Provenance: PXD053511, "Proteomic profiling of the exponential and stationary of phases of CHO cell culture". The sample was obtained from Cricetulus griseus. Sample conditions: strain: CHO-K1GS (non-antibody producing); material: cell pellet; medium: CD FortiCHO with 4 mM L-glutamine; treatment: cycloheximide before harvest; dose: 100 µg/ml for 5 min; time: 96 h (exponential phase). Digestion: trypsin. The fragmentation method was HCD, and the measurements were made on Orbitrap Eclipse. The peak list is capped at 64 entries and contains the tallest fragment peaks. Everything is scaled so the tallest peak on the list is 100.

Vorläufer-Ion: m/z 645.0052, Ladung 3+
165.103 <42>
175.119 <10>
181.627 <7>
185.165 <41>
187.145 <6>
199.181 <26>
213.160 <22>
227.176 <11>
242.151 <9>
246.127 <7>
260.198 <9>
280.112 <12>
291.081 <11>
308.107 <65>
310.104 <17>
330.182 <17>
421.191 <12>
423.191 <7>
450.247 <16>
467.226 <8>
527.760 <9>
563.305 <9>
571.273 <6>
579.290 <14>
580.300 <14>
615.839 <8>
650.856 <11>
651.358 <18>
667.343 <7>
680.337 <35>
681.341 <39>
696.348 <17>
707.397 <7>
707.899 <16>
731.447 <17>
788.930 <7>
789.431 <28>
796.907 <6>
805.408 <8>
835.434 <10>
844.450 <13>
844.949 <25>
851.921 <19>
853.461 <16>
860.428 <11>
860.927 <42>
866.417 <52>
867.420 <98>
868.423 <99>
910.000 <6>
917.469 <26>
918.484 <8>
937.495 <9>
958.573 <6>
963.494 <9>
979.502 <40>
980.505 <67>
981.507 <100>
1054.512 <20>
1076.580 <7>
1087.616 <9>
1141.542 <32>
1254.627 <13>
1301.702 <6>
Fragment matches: 185.165 a2+ | 213.160 b2+ | 260.198 y2+ | 527.760 y8++ | 571.273 y9++ | 696.348 y11++ | 851.921 y14-H2O++ | 860.927 y14++ | 917.469 y15++ | 1054.512 y8+ | 1141.542 y9+ | 1254.627 y10+
Leading candidate: VLESIHLSPEEYEFLK
Match probability: 90%
Other contenders: none
Mods: none; Molecular formula: C90H137N19O28; Calculated mass: 1931.9880 Da; Share of listed intensity explained: 19%; Bond coverage: 7 of 15; Order not fixed by the main ion series: E3-I5, P9-F14, L15-K16
Probably co-isolated: FC(+57.02)IWTEGAFR (2+), giving 175.119 y1+ | 308.107 b2+ | 421.191 b3+ | 450.247 y4+ | 579.290 y5+ | 680.337 y6+ | 866.417 y7+ | 979.502 y8+